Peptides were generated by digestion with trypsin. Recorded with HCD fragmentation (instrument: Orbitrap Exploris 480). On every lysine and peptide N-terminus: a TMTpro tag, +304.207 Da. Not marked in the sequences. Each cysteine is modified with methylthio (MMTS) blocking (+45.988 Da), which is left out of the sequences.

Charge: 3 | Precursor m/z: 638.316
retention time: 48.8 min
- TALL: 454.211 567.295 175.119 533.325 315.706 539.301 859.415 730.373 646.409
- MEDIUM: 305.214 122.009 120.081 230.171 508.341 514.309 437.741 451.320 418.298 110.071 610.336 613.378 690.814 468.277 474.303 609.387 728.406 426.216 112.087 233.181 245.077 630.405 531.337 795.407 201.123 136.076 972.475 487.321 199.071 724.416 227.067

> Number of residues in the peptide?
Peptide length = 13 residues.

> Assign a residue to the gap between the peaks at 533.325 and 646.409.
gap=113.084; residue=leucine or isoleucine (L/I); residue mass=113.084

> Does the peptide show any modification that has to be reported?
No, none to report.

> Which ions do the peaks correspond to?
y1 175.119; y4 531.337; y5 630.405; y5^2 315.706; y7^2 437.741; y11^2 690.814; b1 418.298; b2 533.325; b3 646.409; b4 795.407; y4-NH3 514.309; y5-NH3 613.378; y6-NH3 728.406; y8-NH3 972.475; imm R-NH3 112.087; cleaved tag 305.214

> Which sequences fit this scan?
LDLCEDEDVSIRR
Posterior probability: 99%
Alternative assignments: none in contention